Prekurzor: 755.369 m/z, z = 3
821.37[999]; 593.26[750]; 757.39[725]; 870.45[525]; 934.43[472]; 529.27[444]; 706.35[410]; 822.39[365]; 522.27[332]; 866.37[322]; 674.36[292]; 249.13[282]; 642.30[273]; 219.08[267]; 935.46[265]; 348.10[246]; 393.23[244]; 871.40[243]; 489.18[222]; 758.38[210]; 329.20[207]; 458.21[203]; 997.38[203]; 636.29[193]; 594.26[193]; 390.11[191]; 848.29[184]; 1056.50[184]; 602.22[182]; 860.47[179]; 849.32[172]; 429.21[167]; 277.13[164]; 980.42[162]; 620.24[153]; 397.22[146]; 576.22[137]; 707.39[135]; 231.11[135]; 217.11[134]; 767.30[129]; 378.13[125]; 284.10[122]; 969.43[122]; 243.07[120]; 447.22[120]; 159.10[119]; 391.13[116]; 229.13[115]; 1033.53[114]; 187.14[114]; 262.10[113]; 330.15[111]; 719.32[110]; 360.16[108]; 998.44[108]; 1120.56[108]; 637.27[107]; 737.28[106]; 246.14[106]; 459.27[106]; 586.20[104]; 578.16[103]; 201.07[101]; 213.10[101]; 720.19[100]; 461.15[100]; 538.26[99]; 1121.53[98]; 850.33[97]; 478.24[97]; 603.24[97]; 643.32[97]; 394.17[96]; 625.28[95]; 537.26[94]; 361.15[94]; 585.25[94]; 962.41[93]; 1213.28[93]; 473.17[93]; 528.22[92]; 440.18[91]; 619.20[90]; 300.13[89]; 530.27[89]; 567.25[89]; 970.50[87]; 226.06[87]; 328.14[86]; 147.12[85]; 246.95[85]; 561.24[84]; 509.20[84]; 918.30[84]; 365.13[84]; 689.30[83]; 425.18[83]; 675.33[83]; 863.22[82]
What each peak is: 147.12 y1 | 219.08 a2 | 229.13 b2-H2O or y2-NH3 | 246.14 y2 | 393.23 y3 | 489.18 b4 | 522.27 y4 | 576.22 y5-NH3 | 593.26 y5 | 594.26 y5 M+1 | 636.29 b5 | 637.27 b5 M+1 | 689.30 y6-NH3 | 706.35 y6 | 707.39 y6 M+1 | 719.32 b6-H2O | 737.28 b6 | 821.37 y7 | 822.39 y7 M+1 | 866.37 b7 | 934.43 y8 | 935.46 y8 M+1 | 969.43 a8 | 980.42 b8-NH3 | 997.38 b8 | 998.44 b8 M+1 | 1033.53 y9 | 1120.56 y10
Interpretation: VFNQFTEMFSVLDLAEM[Oxidation]VK (secure, 99%)
Modified residues: oxidation on M17; Explained intensity: 40%; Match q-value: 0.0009; Species: Trichodesmium erythraeum; Order taken from the database: V1-Q4

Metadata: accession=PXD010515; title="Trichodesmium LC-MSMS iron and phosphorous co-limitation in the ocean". The sample comes from Trichodesmium erythraeum IMS101. Sample conditions: strain: IMS101. Protease: trypsin. The spectra were recorded on Orbitrap Fusion. Fragment tolerance: 0.5 m/z.